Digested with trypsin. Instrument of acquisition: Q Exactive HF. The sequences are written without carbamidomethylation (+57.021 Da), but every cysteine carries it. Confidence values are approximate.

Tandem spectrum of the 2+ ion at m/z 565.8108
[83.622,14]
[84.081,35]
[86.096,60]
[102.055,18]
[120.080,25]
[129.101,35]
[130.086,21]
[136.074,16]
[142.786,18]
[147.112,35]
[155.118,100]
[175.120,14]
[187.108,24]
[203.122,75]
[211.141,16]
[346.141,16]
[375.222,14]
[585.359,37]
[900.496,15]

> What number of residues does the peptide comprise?
The peptide is 10 residues long.

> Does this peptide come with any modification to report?
No, none.

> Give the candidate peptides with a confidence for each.
VMDVTPLVEK (almost certain)

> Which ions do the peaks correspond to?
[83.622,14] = none
[84.081,35] = K-NH3 immonium
[86.096,60] = L/I immonium
[102.055,18] = E immonium
[120.080,25] = none
[129.101,35] = y1-H2O
[130.086,21] = y1-NH3
[136.074,16] = none
[142.786,18] = none
[147.112,35] = y1
[155.118,100] = none
[175.120,14] = none
[187.108,24] = none
[203.122,75] = a2
[211.141,16] = int. PL
[346.141,16] = b3
[375.222,14] = y3
[585.359,37] = y5
[900.496,15] = y8

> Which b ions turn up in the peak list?
b3.

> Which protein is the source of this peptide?
Anaerobic ribonucleoside-triphosphate reductase (nrdD, A0A0H2UN67), residues 42 to 51.

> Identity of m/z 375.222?
The peak at m/z 375.222 is y3: the last 3 residues (VEK), charge 1+.

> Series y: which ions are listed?
y1, y3, y5 and y8.